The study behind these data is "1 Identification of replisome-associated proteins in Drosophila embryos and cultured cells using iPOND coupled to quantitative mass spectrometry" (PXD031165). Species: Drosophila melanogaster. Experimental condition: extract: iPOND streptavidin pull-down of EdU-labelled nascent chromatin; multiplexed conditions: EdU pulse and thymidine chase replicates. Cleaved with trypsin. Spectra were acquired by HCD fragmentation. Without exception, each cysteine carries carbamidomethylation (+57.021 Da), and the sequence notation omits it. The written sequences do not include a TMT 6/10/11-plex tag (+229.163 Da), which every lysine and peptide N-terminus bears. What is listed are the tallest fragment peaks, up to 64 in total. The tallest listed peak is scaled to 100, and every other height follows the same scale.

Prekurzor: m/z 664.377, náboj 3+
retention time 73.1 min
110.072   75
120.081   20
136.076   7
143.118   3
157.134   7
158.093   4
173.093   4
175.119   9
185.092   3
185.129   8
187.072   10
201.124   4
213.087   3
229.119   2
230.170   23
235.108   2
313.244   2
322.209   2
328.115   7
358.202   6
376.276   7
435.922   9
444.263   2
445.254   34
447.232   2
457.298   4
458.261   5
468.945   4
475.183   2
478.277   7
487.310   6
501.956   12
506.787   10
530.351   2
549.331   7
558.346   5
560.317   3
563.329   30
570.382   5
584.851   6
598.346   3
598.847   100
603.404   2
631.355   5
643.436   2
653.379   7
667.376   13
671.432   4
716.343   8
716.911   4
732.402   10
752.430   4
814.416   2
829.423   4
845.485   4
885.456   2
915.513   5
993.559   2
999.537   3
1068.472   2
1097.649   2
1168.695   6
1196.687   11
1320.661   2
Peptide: VRDDSLPLAHVAIAVEG, 98%
PTMs: only the fixed ones
Chemical formula: C85[13C]4H148N23[15N]O27
Calculated mass: 1990.1050 Da
Backbone bonds with an ion: 8 of 16
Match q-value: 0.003
Precursor neutral mass: 1990.109 Da
Specificity: one end was not made by the enzyme
Fragment annotation:
  110.072 Imm-H
  157.134 internal LA-CO
  185.129 internal LA
  187.072 y2-H2O
  201.124 internal SL
  229.119 internal VE
  230.170 tag ion
  358.202 b4++
  458.261 b6++
  506.787 b7++
  563.329 b8++
  598.847 b9++
  667.376 b10++
  716.911 b11++
  752.430 b12++
  915.513 b6
  1168.695 a9
  1196.687 b9